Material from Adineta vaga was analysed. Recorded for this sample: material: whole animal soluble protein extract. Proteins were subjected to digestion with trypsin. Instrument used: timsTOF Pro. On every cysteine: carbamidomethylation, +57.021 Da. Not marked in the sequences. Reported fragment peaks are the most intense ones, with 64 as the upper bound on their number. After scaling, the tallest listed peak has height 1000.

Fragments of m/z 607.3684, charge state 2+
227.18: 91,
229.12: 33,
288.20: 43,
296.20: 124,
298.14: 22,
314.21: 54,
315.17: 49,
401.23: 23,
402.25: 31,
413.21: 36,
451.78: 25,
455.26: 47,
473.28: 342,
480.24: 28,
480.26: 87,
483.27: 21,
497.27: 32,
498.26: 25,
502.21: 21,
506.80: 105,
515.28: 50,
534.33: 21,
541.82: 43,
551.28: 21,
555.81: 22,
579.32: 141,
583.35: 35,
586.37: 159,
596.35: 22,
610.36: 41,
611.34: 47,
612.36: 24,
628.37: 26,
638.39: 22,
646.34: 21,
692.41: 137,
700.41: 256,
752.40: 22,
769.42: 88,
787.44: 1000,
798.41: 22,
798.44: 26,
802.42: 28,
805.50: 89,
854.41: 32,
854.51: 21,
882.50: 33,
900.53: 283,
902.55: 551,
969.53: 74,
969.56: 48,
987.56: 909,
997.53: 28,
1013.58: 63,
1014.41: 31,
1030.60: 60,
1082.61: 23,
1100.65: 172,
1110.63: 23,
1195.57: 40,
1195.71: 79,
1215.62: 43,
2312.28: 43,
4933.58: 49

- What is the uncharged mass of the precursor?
  Neutral mass = 2 × (m/z − 1.00728) = 1212.722 Da.

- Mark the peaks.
  y7 at 787.44; y9 at 987.56; y4 at 473.28; y8 at 900.53; y6 at 700.41; y10 at 1100.65; y5 at 586.37; b3-H2O at 296.20; b2 at 227.18; b3 at 314.21; internal-ISN at 315.17; y9-H2O at 969.56; b6-NH3 at 611.34; y2 at 288.20; y10-H2O²⁺ at 541.82; b6-H2O at 610.36; b6 at 628.37

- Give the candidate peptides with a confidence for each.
  LLSISNLGQLR
P(correct): 99%
Competing matches: none found

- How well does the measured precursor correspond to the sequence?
  The computed m/z is 607.3668; the error is therefore +2.7 ppm.

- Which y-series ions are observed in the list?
  y2, y4, y5, y6, y7, y8, y9 and y10.